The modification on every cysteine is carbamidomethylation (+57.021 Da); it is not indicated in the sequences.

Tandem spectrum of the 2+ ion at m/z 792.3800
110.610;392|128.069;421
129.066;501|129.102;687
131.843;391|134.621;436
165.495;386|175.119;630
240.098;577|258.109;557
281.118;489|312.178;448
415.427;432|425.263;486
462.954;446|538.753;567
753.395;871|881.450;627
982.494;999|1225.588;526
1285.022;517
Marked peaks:
y1 +R 175.119
y2 +H 312.178
y3 +L 425.263
y6 +AQE 753.395
y7 +Q 881.450
y8 +T 982.494
y10 +DQ 1225.588
b2 +EQ 258.109
b2-H2O 240.098
Top hit: EQTDQTQAQELHR [probable, 90%]
Formula: C63H102N22O26
Explained intensity: 50%
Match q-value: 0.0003
Organism: Homo sapiens
Observed mass: 1582.745 Da

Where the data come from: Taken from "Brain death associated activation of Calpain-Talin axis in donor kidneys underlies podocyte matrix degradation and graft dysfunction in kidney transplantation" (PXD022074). Derived from Homo sapiens. Recorded for this sample: run type: fraction series; material: kidney cortex biopsy, pooled; fraction: gel slice 15. The proteins were cleaved with trypsin. The spectra were recorded on Q Exactive HF.